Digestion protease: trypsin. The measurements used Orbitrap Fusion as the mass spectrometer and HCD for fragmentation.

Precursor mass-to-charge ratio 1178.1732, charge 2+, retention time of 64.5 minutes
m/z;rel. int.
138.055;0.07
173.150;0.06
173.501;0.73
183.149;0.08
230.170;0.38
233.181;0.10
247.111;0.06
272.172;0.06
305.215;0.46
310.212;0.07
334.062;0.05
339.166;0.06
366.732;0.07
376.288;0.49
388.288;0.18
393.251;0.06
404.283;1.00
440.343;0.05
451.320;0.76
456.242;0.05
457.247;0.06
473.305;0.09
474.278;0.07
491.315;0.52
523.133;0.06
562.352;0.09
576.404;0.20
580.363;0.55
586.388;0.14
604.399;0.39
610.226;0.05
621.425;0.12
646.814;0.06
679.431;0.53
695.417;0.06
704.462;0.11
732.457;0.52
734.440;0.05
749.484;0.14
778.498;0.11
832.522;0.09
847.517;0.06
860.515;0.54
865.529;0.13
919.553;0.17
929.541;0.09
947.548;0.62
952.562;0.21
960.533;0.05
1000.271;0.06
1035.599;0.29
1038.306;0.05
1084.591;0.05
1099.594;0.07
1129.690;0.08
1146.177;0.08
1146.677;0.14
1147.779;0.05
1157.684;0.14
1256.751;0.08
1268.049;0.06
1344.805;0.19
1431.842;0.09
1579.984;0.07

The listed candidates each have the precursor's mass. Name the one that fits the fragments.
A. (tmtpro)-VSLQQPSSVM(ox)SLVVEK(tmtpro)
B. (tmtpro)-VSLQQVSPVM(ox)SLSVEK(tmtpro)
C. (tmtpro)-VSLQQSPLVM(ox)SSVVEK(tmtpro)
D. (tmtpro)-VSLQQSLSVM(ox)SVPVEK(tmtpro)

C = (tmtpro)-VSLQQSPLVM(ox)SSVVEK(tmtpro).

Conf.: 99%
Peaks accounted for:
451.320 → y1
580.363 → y2
679.431 → y3
778.498 → y4
865.529 → y5
952.562 → y6
1099.594 → y7
404.283 → b1
491.315 → b2
604.399 → b3
732.457 → b4
860.515 → b5
947.548 → b6
1157.684 → b8
1256.751 → b9
562.352 → y2-H2O
847.517 → y5-H2O
1035.599 → y7-CH4SO
1344.805 → y10-CH4SO
1431.842 → y11-CH4SO
473.305 → b2-H2O
586.388 → b3-H2O
929.541 → b6-H2O
376.288 → a1
576.404 → a3
704.462 → a4
832.522 → a5
919.553 → a6
1129.690 → a8
1146.177 → prec-CH4SO^2
247.111 → int VM(ox)
310.212 → int PLV
457.247 → int PLVM(ox)
305.215 → whole tag
1146.677 → prec-CH4SO^2 iso1